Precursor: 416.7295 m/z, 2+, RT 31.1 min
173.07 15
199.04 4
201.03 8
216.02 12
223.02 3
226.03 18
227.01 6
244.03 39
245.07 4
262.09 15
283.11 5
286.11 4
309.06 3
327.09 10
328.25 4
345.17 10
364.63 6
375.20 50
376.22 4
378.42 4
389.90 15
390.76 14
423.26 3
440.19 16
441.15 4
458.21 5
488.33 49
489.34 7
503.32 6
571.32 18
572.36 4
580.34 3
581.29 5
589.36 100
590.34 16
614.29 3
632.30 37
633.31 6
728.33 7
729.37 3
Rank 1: NETIISR
Confidence in the match: near certain
Not ruled out: none found
Formula: C34H61N11O13; Calculated monoisotopic mass: 831.4450 Da; Error: -0.7 ppm; Share of listed intensity explained: 68%; Protein match: Adenylate kinase (adk, Q601J4); Order not fixed by the main ion series: N1-E2, S6-R7
Peak assignments:
262.09: y2
375.20: y3
488.33: y4
589.36: y5
244.03: b2
345.17: b3
458.21: b4
571.32: b5
226.03: b2-H2O
327.09: b3-H2O
440.19: b4-H2O
216.02: a2
376.22: y3 13C
489.34: y4 13C
590.34: y5 13C

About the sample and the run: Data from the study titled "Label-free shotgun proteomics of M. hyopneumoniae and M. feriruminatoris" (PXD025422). The study's record names Mesomycoplasma hyopneumoniae 232 and Mycoplasma feriruminatoris. Conditions of this sample: strain: 232; material: cells; medium: Hayflick medium without glucose with 0.5% sodium pyruvate; time: 48 h growth. Protease for the digest: trypsin. The fragmentation method was CID, and the measurements were made on LTQ Orbitrap Velos. Expect fragment mass errors of up to 0.5 m/z.